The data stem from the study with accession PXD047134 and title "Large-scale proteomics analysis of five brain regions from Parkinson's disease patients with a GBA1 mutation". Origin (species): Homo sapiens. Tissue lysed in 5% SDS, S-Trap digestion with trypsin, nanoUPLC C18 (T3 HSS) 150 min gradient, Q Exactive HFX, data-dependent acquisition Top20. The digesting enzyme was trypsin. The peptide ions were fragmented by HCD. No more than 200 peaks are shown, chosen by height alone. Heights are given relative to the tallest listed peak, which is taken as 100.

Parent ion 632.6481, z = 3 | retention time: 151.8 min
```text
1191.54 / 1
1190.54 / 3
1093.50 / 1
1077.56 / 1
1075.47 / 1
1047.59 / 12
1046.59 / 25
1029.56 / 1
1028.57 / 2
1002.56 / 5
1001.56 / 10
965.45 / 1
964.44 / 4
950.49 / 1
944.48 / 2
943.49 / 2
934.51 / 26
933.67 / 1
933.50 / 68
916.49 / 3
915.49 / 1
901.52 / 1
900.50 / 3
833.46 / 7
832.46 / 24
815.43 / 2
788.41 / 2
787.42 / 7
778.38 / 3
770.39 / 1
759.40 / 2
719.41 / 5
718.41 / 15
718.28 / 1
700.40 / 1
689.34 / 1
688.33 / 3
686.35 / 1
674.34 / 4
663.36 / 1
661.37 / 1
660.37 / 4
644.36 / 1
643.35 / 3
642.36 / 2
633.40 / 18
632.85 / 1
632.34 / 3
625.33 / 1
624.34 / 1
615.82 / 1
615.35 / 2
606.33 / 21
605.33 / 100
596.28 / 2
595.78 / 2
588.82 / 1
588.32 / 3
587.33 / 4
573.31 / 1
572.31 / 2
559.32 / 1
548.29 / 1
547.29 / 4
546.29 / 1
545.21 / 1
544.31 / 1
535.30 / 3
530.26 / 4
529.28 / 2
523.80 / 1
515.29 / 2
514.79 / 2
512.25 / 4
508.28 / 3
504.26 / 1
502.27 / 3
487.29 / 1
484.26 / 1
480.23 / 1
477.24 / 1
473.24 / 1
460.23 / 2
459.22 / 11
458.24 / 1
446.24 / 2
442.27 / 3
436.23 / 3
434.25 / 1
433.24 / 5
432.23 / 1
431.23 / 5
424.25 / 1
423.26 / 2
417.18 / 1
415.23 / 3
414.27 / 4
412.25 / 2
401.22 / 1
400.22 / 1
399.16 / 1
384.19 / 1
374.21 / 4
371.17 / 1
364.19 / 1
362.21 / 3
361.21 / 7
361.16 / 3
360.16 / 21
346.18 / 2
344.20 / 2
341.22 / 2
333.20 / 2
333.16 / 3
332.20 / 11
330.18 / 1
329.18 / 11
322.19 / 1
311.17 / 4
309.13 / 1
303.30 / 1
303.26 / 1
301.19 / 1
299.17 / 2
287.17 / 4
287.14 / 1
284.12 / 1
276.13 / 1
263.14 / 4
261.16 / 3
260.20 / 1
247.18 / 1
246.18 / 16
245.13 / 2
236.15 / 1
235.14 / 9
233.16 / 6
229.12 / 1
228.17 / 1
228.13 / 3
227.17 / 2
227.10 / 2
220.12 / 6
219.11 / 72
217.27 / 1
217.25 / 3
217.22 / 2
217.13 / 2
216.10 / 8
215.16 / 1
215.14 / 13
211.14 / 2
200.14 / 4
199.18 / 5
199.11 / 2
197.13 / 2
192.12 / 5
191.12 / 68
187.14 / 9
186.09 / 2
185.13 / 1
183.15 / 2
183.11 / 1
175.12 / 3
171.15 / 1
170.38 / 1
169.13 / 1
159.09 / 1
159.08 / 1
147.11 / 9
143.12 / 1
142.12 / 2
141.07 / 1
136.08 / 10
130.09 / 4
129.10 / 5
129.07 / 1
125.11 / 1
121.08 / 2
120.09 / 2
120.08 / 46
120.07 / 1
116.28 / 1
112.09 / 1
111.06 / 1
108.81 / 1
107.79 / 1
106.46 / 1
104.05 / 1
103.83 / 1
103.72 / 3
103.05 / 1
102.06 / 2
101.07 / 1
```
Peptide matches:
1. IINAFFPEGEDQVNFR (confidence 90%)
Modifications: none
Elemental formula: C87H126N22O26
Calculated monoisotopic mass: 1894.9214 Da
Precursor error: +0.6 ppm
Explained intensity: 10%
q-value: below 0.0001
Protein's organism: Homo sapiens
Measured neutral mass: 1894.922 Da
Labelled peaks:
101.07: imm(Q)
102.06: imm(E)
112.09: imm(R-17)
120.08: imm(F)
121.08: imm(F) 13C
175.12: y1
199.18: a2
227.17: b2
322.19: y2
341.22: b3
412.25: b4
436.23: y3
535.30: y4
559.32: b5
595.78: y10^2
596.28: y10^2 13C
663.36: y5
778.38: y6
964.44: y8
965.45: y8 13C
1075.47: y9-18
1093.50: y9
1190.54: y10
1191.54: y10 13C
Further peaks fit a co-eluting peptide: YVTLLQELER/2 at m/z 632.35, with b2 263.14, b3 364.19, y5 674.34, b6 718.41, y8 1001.56